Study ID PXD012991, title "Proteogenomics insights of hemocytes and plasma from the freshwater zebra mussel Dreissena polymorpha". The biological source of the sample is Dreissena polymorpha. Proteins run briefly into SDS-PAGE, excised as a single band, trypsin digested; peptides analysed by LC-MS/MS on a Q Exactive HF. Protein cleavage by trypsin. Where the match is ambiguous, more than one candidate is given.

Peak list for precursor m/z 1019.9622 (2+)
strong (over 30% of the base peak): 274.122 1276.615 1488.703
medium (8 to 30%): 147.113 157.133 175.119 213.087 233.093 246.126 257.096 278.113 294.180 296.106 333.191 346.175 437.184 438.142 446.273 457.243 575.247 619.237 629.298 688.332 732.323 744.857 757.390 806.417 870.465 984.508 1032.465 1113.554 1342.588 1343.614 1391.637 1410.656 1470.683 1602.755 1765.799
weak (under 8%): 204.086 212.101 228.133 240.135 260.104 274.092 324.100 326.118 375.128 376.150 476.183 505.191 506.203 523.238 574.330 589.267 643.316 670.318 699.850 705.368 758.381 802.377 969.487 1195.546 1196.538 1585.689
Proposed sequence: LC[Carbamidomethyl]YNPDYENLKGDYFK
Certainty: 99%
Modified residues: carbamidomethylation on C2 | Molecular formula: C93H131N21O29S | Monoisotopic mass: 2037.9142 Da | Share of listed intensity explained: 67% | Bond coverage: 13 of 15 | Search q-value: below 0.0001 | Protein's organism: Dreissena polymorpha | Observed mass: 2037.910 Da | Residues whose order the peaks leave open: L1-C2, G12-D13
Annotation:
147.11: y1
294.18: y2
457.24: y3
629.30: y5
757.39: y6
870.47: y7
984.51: y8
1113.55: y9
1276.62: y10
1391.64: y11
1488.70: y12
744.86: y12^2
1602.76: y13
1765.80: y14
274.12: b2
437.18: b3
1410.66: b11
1470.68: y12-H2O
1585.69: y13-NH3
246.13: a2
212.10: int(NP)
213.09: int(PD)
228.13: int(NL)
278.11: int(YN)
296.11: int(C[Carbamidomethyl]Y-CO)
324.10: int(C[Carbamidomethyl]Y)
376.15: int(PDY)
438.14: int(C[Carbamidomethyl]YN)
505.19: int(PDYE)
619.24: int(PDYEN)
732.32: int(PDYENL)